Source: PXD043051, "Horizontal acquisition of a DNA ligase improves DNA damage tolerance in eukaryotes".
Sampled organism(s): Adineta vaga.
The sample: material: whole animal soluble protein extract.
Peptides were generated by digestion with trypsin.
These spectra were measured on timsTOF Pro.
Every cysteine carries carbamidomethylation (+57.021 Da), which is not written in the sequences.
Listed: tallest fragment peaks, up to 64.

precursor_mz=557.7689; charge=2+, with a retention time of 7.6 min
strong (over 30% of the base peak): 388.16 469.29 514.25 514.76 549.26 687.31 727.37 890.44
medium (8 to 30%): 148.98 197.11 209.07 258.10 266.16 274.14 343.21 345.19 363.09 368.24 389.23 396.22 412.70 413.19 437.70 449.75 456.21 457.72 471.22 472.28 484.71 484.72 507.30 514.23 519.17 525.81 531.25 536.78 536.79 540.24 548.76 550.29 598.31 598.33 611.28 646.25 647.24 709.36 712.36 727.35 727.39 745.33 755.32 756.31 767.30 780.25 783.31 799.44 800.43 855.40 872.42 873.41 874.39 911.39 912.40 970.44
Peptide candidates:
- SHYEEHKGK (confidence 99%)
Modified residues: none
Molecular formula: C48H71N15O16
Calculated monoisotopic mass: 1113.5203 Da
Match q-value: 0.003
Precursor neutral mass: 1113.523 Da
Fragment annotation: 890.44 -> y7 | 388.16 -> b3 | 727.37 -> y6 | 549.26 -> precursor-NH3 2+ | 514.25 -> y8 2+ | 469.29 -> y4 | 484.71 -> b8 2+ | 646.25 -> b5 | 912.40 -> b7 13C | 911.39 -> b7 | 709.36 -> y6-H2O | 755.32 -> a6 | 598.33 -> y5 | 872.42 -> y7-H2O | 456.21 -> b7 2+ | 197.11 -> a2 | 783.31 -> b6 | 873.41 -> y7-NH3 | 548.76 -> precursor-H2O 2+